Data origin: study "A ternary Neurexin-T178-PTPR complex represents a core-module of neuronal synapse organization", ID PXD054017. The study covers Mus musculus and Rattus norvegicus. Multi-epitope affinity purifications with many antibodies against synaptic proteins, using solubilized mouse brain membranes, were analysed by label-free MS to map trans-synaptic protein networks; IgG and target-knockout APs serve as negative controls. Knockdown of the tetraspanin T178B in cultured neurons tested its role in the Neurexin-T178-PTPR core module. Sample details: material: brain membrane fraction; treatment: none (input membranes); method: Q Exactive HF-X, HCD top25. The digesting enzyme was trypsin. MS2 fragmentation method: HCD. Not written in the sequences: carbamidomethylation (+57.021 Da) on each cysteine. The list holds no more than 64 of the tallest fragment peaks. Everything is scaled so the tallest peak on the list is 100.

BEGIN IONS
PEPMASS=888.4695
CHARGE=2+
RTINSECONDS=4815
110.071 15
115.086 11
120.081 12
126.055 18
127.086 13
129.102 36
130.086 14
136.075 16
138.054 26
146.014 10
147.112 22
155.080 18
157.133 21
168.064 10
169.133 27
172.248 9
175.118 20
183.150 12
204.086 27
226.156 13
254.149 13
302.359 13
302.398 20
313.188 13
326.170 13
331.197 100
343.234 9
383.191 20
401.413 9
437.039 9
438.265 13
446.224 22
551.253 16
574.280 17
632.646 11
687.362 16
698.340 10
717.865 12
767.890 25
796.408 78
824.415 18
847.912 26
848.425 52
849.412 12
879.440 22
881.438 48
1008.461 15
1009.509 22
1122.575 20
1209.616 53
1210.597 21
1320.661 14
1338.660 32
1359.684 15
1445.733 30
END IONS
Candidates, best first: {"ALGPVESLQGHLQDPSK": "almost certain"}
Mods: none | Monoisotopic mass: 1774.9214 Da
Fragment assignments: 110.071 imm(H); 127.086 internal GP-CO; 129.102 y1-H2O; 130.086 y1-NH3; 147.112 y1; 155.080 internal GP; 157.133 a2; 254.149 internal GPV; 313.188 y3-H2O; 326.170 internal PVE; 331.197 y3; 383.191 internal GPVE; 438.265 b5; 446.224 y4; 574.280 y5; 687.362 y6; 767.890 y14^2; 796.408 y15^2; 824.415 y7; 879.440 parent-H2O^2; 881.438 y8; 1009.509 y9; 1122.575 y10; 1209.616 y11; 1320.661 y12-H2O; 1338.660 y12; 1445.733 b14